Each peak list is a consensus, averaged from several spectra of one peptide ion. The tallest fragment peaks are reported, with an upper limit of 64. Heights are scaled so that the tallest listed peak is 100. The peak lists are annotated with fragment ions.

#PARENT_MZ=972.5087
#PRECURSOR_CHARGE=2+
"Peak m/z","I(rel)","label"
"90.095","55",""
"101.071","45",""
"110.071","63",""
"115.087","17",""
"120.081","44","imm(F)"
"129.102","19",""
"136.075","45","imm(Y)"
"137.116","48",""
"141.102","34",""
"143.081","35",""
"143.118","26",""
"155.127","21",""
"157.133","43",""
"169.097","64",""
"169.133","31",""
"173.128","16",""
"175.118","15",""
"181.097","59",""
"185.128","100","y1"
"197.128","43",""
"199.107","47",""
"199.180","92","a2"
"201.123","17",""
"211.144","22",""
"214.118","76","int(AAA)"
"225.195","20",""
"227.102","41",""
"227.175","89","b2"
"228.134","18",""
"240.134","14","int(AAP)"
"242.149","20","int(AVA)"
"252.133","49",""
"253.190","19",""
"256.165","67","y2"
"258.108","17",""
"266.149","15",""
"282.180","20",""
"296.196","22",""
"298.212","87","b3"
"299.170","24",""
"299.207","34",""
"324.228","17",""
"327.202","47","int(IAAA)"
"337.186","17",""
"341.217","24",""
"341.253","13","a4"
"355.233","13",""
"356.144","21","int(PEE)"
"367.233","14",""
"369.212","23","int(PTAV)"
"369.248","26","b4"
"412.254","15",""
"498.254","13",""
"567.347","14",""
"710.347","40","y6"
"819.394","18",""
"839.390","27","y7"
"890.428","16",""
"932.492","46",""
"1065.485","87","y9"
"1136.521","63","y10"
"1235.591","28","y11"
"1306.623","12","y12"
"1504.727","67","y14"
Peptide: LIAAAPTAVAPEESGFYAR(+10.01) 99%
Elemental formula: C82[13C]6H136N18[15N]4O27
Calculated mass: 1943.0028 Da
Explained intensity: 47%
Protein's organism: Escherichia coli
Stretches of unproven order: P6-T7, P11-E12, S14-Y17

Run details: Sample organism: Escherichia coli. Fragmentation = HCD.